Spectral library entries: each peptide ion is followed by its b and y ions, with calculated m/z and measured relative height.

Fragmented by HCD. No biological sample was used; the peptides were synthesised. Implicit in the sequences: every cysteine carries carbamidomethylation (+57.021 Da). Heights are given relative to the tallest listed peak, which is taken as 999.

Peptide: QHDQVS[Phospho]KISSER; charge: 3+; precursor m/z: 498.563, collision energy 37
175.119 : 999 "y1+"
266.125 : 120 "b2+"
304.162 : 60 "y2+"
381.152 : 470 "b3+"
391.194 : 470 "y3+"
443.705 : 80 "y7++"
478.226 : 400 "y4+"
509.210 : 100 "b4+"
557.269 : 110 "y9++"
608.279 : 80 "b5+"
660.285 : 310 "b11++"
886.403 : 100 "y7+"

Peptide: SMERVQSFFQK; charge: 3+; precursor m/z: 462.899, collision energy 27
147.113 : 50 "y1+"
219.080 : 60 "b2+"
275.171 : 30 "y2+"
422.240 : 60 "y3+"
504.223 : 30 "b4+"
520.288 : 70 "y8++"
569.308 : 30 "y4+"
584.809 : 999 "y9++"
603.292 : 30 "b5+"
650.329 : 200 "y10++"
656.340 : 90 "y5+"
731.350 : 20 "b6+"
784.399 : 10 "y6+"
818.383 : 10 "b7+"

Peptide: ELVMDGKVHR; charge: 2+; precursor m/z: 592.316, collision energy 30
175.119 : 330 "y1+"
243.134 : 839 "b2+"
298.685 : 90 "y5++"
312.178 : 170 "y2+"
342.202 : 300 "b3+"
356.198 : 80 "y6++"
411.246 : 170 "y3+"
421.719 : 370 "y7++"
471.253 : 729 "y8++"
473.243 : 20 "b4+"
527.795 : 210 "y9++"
539.341 : 60 "y4+"
588.270 : 20 "b5+"
596.363 : 569 "y5+"
711.390 : 629 "y6+"
773.386 : 10 "b7+"
842.430 : 999 "y7+"
872.455 : 30 "b8+"
941.499 : 440 "y8+"
1009.514 : 40 "b9+"
1054.583 : 20 "y9+"

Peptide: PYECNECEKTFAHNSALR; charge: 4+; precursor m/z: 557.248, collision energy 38
175.119 : 729 "y1+"
233.130 : 889 "y6+++"
261.123 : 310 "b2+"
288.203 : 60 "y2+"
349.191 : 340 "y6++"
359.240 : 80 "y3+"
390.166 : 210 "b3+"
508.767 : 180 "y9++"
550.197 : 60 "b4+"
560.315 : 999 "y5+"
572.815 : 50 "y10++"
637.336 : 90 "y11++"
697.374 : 589 "y6+"
717.351 : 140 "y12++"
768.411 : 470 "y7+"
838.894 : 90 "y14++"
915.480 : 350 "y8+"
918.909 : 90 "y15++"
1016.527 : 569 "y9+"
1144.622 : 80 "y10+"

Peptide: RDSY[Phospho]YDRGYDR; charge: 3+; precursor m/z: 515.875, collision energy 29
175.119 : 549 "y1+"
272.135 : 170 "b2+"
290.146 : 60 "y2+"
333.670 : 679 "y5++"
359.167 : 20 "b3+"
453.209 : 30 "y3+"
518.698 : 250 "b7++"
547.209 : 50 "b8++"
594.229 : 20 "y8++"
602.197 : 110 "b4+"
628.740 : 120 "b9++"
637.746 : 370 "y9++"
686.254 : 999 "b10++"
695.259 : 519 "y10++"
765.260 : 100 "b5+"
880.287 : 290 "b6+"

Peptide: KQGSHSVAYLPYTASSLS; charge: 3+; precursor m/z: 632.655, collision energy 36
106.050 : 240 "y1+"
110.071 : 380 "imm H"
219.134 : 220 "y2+"
269.640 : 40 "b5++"
313.156 : 90 "b6++"
362.690 : 110 "b7++"
393.198 : 20 "y4+"
398.209 : 330 "b8++"
479.741 : 430 "b9++"
536.283 : 999 "b10++"
538.273 : 30 "b5+"
565.283 : 10 "y6+"
584.809 : 400 "b11++"
625.305 : 20 "b6+"
666.341 : 240 "b12++"
716.865 : 110 "b13++"
724.374 : 50 "b7+"
752.383 : 40 "b14++"
795.411 : 90 "b8+"
825.399 : 20 "y8+"
958.474 : 130 "b9+"
1071.558 : 390 "b10+"

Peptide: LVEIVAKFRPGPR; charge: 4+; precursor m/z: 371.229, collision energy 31
175.119 : 192 "y1+"
213.160 : 77 "b2+"
310.187 : 38 "y8+++"
342.202 : 58 "b3+"
343.210 : 115 "y9+++"
365.211 : 135 "y6++"
380.905 : 58 "y10+++"
423.919 : 38 "y11+++"
426.246 : 135 "y4+"
429.259 : 269 "y7++"
456.942 : 38 "y12+++"
464.777 : 884 "y8++"
514.312 : 999 "y9++"
570.854 : 768 "y10++"
635.375 : 500 "y11++"

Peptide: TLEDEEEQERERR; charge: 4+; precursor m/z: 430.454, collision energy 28
166.114 : 67 "y2++"
175.119 : 133 "y1+"
215.139 : 266 "b2+"
308.686 : 44 "y4++"
334.841 : 44 "y7+++"
377.855 : 67 "y8+++"
420.869 : 200 "y9+++"
437.236 : 67 "y6++"
459.209 : 333 "b4+"
501.757 : 155 "y7++"
502.226 : 999 "y11+++"
539.920 : 311 "y12+++"
566.279 : 222 "y8++"
630.800 : 289 "y9++"
688.313 : 444 "y10++"
752.835 : 155 "y11++"